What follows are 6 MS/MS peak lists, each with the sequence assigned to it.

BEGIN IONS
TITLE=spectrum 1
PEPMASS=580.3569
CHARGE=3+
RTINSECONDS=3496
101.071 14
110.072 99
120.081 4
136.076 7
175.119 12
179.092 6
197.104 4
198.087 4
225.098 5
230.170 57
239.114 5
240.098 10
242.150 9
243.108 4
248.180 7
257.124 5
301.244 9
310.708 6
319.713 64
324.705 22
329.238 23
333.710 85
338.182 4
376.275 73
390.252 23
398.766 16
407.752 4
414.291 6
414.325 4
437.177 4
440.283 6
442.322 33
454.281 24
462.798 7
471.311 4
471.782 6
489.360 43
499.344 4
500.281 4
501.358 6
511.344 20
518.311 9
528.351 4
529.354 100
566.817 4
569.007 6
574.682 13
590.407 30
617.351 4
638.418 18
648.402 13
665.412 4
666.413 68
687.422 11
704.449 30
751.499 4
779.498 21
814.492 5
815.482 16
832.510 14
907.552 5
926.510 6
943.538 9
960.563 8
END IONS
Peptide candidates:
1. [+229.1629]-VLSHLQQNTLK[+229.1629] - 99%
Elemental formula: C72[13C]8H137N19[15N]2O21
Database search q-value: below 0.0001
Neutral mass: 1738.049 Da
Identified fragments: 101.071 = Imm-Q, 110.072 = Imm-H, 197.104 = internal SH-CO, 225.098 = internal SH, 230.170 = whole tag, 242.150 = internal LQ, 243.108 = internal QN, 257.124 = internal QQ, 301.244 = a1, 324.705 = b4-H2O^2, 329.238 = b1, 333.710 = b4^2, 338.182 = internal LSH, 376.275 = y1, 390.252 = b5^2, 407.752 = y5-H2O^2, 414.325 = a2, 442.322 = b2, 454.281 = b6^2, 471.782 = y6-H2O^2, 489.360 = y2, 501.358 = a3, 511.344 = b3-H2O, 518.311 = b7^2, 529.354 = b3, 566.817 = b8-NH3^2, 574.682 = precursor-NH3^3, 590.407 = y3, 638.418 = a4, 648.402 = b4-H2O, 666.413 = b4, 687.422 = y4-NH3, 704.449 = y4, 751.499 = a5, 779.498 = b5, 814.492 = y5-H2O, 815.482 = y5-NH3, 832.510 = y5, 907.552 = b6, 943.538 = y6-NH3, 960.563 = y6

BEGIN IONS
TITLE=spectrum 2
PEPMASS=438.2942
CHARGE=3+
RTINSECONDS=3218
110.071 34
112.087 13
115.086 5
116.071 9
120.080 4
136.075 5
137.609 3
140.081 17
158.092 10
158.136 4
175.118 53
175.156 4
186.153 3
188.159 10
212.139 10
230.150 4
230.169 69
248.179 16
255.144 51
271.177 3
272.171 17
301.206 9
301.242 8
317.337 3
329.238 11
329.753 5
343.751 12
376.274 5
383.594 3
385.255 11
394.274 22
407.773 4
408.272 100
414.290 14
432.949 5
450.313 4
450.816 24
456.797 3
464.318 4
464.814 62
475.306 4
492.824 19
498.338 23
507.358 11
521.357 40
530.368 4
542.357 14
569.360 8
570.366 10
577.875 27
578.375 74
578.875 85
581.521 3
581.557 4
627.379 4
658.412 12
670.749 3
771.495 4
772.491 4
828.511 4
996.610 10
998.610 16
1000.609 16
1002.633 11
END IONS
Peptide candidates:
1. [+229.1629]-VK[+229.1629]EILPR - 99%
Elemental formula: C55[13C]8H111N13[15N]2O14
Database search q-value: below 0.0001
Neutral mass: 1311.861 Da
Identified fragments: 112.087 = Imm-R-NH3, 158.092 = y1-NH3, 175.118 = y1, 230.169 = whole tag, 255.144 = y2-NH3, 272.171 = y2, 301.242 = a1, 329.238 = b1, 343.751 = b2^2, 385.255 = y3, 408.272 = b3^2, 464.814 = b4^2, 492.824 = y6^2, 498.338 = y4, 521.357 = b5^2, 627.379 = y5

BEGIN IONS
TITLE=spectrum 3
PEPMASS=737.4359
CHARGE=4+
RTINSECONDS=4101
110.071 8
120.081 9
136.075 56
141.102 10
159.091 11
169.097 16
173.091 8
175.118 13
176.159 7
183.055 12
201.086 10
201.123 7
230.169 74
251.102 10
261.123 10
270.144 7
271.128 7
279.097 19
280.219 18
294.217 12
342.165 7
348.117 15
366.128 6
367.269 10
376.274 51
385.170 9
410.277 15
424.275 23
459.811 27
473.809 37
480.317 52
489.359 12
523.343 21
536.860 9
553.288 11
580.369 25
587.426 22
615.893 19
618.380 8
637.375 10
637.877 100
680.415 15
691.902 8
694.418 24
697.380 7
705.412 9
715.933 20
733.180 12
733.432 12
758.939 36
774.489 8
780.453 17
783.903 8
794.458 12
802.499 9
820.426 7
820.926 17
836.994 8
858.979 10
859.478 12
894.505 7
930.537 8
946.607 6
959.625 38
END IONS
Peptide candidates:
1. [+229.1629]-K[+229.1629]PYVVNDLEAEASLPEK[+229.1629]K[+229.1629] - 99%
Elemental formula: C123[13C]16H228N26[15N]4O38
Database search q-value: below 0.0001
Neutral mass: 2945.714 Da
Identified fragments: 136.075 = Imm-Y, 173.091 = internal EA-CO, 201.086 = internal EA, 201.123 = internal SL, 230.169 = whole tag, 261.123 = internal PY, 294.217 = b1^2, 367.269 = y2^2, 376.274 = y1, 424.275 = b3^2, 473.809 = b4^2, 480.317 = y4^2, 523.343 = b5^2, 536.860 = y5^2, 580.369 = b6^2, 587.426 = b1, 615.893 = y7^2, 637.877 = b7^2, 680.415 = y8^2, 694.418 = b8^2, 715.933 = y9^2, 733.180 = precursor-NH3^4, 733.432 = precursor-NH3^4 13C, 758.939 = b9^2, 780.453 = y10^2, 794.458 = b10^2, 836.994 = y11^2, 858.979 = b11^2, 859.478 = b11^2 13C, 894.505 = b12^2, 946.607 = b4, 959.625 = y4

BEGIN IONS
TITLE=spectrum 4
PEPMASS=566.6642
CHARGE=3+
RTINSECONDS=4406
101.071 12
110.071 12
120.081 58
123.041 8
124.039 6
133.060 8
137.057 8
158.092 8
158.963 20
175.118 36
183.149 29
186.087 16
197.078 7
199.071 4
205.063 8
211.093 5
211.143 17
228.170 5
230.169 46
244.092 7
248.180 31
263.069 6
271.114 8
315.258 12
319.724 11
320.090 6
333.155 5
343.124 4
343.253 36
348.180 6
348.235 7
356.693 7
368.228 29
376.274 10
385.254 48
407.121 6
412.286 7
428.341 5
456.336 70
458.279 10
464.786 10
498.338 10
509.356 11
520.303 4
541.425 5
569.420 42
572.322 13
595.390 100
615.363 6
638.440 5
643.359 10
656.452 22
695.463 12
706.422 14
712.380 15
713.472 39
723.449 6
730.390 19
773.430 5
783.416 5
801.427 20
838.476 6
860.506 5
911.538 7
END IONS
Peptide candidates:
1. [+229.1629]-LLISGM[+15.9949]DQPLPLR - 99%
Elemental formula: C73[13C]4H133N18[15N]O21S
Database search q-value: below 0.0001
Neutral mass: 1696.971 Da
Identified fragments: 101.071 = Imm-Q, 158.092 = y1-NH3, 175.118 = y1, 183.149 = internal PL-CO, 205.063 = internal GM[+15.9949], 211.143 = internal PL, 230.169 = whole tag, 244.092 = internal DQ, 263.069 = internal M[+15.9949]D, 315.258 = a1, 320.090 = internal GM[+15.9949]D, 343.253 = b1, 368.228 = y3-NH3, 385.254 = y3, 407.121 = internal SGM[+15.9949]D, 428.341 = a2, 456.336 = b2, 498.338 = y4, 541.425 = a3, 569.420 = b3, 595.390 = y5, 638.440 = b4-H2O, 656.452 = b4, 695.463 = b5-H2O, 706.422 = y6-NH3, 713.472 = b5, 723.449 = y6, 838.476 = y7, 860.506 = b6, 911.538 = b7-CH4SO

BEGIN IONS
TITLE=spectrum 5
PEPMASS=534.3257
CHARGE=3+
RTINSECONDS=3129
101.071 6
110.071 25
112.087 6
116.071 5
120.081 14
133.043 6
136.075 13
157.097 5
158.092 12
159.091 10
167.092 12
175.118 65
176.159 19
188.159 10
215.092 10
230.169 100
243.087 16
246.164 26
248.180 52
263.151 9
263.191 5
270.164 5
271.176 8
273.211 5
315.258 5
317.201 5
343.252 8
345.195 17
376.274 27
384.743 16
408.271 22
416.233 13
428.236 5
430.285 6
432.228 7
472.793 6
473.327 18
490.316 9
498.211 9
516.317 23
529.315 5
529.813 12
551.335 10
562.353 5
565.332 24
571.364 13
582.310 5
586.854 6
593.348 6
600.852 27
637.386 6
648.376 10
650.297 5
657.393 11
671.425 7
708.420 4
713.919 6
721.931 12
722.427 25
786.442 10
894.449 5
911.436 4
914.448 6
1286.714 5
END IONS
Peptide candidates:
1. [+229.1629]-LK[+229.1629]DENAALIR - 90%
Elemental formula: C65[13C]8H127N17[15N]2O20
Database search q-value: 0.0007
Neutral mass: 1599.955 Da
Identified fragments: 112.087 = Imm-R-NH3, 158.092 = y1-NH3, 175.118 = y1, 230.169 = whole tag, 271.176 = y2-NH3, 315.258 = a1, 343.252 = b1, 408.271 = b3^2, 472.793 = b4^2, 529.813 = b5^2, 565.332 = b6^2, 600.852 = b7^2, 786.442 = y7

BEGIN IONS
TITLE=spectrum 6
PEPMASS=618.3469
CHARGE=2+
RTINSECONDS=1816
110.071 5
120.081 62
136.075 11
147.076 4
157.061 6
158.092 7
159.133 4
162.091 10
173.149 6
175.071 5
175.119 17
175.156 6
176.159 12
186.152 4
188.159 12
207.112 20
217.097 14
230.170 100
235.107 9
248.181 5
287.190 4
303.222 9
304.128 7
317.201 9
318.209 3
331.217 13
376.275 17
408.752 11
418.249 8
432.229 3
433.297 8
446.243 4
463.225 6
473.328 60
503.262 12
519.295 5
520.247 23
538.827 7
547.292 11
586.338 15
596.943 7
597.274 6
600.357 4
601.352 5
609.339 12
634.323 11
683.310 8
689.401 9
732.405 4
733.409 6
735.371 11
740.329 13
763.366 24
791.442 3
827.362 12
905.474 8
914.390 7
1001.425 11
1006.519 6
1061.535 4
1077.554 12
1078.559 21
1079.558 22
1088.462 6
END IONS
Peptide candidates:
1. [+229.1629]-TSESEPK[+229.1629] - 99%
Elemental formula: C47[13C]8H92N10[15N]2O19
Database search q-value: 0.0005
Neutral mass: 1234.679 Da
Identified fragments: 230.170 = whole tag, 303.222 = a1, 331.217 = b1, 376.275 = y1, 418.249 = b2, 473.328 = y2, 519.295 = a3, 547.292 = b3, 609.339 = precursor-H2O^2, 634.323 = b4, 689.401 = y4, 735.371 = a5, 763.366 = b5, 905.474 = y6

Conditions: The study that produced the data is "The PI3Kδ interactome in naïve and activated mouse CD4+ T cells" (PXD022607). Sample organism: Mus musculus. The sample: material: CD4+ T cell blasts; extract: streptavidin affinity purification; mixed: p110δ-AviTag vs control pull-down, unstimulated vs TCR-stimulated. Digested with trypsin. Acquired on Q Exactive Plus with HCD.